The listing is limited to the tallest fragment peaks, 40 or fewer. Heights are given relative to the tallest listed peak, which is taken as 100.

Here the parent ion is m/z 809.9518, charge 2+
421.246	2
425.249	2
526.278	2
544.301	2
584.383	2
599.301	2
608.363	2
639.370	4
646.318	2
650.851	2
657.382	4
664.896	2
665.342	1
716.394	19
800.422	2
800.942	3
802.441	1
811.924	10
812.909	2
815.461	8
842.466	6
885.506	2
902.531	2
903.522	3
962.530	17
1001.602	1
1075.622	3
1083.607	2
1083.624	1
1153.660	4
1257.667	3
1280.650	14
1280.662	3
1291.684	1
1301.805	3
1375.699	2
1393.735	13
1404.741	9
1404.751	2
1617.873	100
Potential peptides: {"LTLDTIFVPNTGK(+72.02)K": "unlikely", "LTLDTIFVPNTGKK(+72.02)": "unlikely"}
Peak assignments (best match): b_5-H2O (526.278); b_5 (544.301); b_6-H2O (639.370); b_6 (657.382); y_6 (716.394); precursor-H2O^2 (800.942); y_7 (815.461); b_8-H2O (885.506); b_8 (903.522); y_8 (962.530); y_9 (1075.622); y_11 (1291.684); y_12 (1404.751)

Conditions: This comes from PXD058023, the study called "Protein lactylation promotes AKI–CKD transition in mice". The sample is from Mus musculus. Sample conditions: material: kidney. Protein cleavage by trypsin. MS used: timsTOF Pro. Fragment peaks have been charge-reduced to 1+ wherever their charge could be determined.